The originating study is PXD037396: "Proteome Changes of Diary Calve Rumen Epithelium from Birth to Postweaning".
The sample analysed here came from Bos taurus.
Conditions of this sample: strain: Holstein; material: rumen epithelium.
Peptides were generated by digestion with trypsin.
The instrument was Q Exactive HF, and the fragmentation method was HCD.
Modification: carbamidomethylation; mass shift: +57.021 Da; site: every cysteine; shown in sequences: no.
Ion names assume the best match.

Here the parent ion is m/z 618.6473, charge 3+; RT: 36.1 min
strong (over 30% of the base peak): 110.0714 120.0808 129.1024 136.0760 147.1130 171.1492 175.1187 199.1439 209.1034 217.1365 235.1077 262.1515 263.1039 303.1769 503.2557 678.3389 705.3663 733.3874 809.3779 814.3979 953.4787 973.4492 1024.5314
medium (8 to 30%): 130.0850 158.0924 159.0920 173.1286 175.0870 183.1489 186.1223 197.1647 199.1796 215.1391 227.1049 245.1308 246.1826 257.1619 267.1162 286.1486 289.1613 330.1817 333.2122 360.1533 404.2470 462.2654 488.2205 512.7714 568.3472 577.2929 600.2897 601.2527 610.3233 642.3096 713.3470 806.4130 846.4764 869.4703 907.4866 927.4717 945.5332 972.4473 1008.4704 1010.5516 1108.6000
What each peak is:
175.1187 y1
642.3096 y5
713.3470 y6
814.3979 y7
1024.5314 y9
512.7714 y9^2+
199.1439 b2
330.1817 b3
927.4717 b9
158.0924 y1-NH3
171.1492 a2
110.0714 Imm-H
Possible sequences:
- VVMITGDNPLTACHVAR (prob. 0.99)
PTMs: only the fixed ones
Calculated mass: 1852.9288 Da
Explained intensity: 22%
Bond coverage: 8 of 16
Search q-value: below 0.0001
Protein match: Endoplasmic reticulum transmembrane helix translocase (ATP13A1, F1MYA8)